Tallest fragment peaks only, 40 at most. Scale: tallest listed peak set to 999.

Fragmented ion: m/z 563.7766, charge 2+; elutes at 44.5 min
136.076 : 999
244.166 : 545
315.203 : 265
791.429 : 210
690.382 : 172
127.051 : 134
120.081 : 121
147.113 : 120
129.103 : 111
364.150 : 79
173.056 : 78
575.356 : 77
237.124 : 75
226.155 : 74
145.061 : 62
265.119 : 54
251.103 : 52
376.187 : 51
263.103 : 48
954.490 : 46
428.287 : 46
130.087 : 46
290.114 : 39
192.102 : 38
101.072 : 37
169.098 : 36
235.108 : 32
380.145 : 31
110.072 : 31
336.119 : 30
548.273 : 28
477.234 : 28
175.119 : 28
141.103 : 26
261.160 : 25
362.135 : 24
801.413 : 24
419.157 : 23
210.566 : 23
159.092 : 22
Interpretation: GDYTDFIAPK
Confidence in the match: 0.99
Mods: none | Calculated mass: 1125.5342 Da | Matched intensity: 89% | Bond coverage: 8 of 9 | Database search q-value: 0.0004
Annotated peaks:
* 120.081 = imm(F)
* 129.103 = y1-18
* 130.087 = y1-17
* 136.076 = imm(Y)
* 141.103 = AP-28 internal
* 145.061 = a2
* 147.113 = y1
* 169.098 = AP internal
* 173.056 = b2
* 226.155 = y2-18
* 235.108 = DF-28 internal
* 237.124 = YT-28 internal
* 244.166 = y2
* 261.160 = FI internal
* 263.103 = DF internal
* 265.119 = YT internal
* 315.203 = y3
* 336.119 = b3
* 362.135 = DYT-18 internal
* 364.150 = TDF internal
* 376.187 = DFI internal
* 380.145 = DYT internal
* 419.157 = b4-18
* 428.287 = y4
* 477.234 = TDFI internal
* 575.356 = y5
* 690.382 = y6
* 791.429 = y7
* 954.490 = y8

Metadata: Sample organism: Actinia fragacea. Proteins were cut into peptides with trypsin. Acquisition: HCD on Q Exactive HF.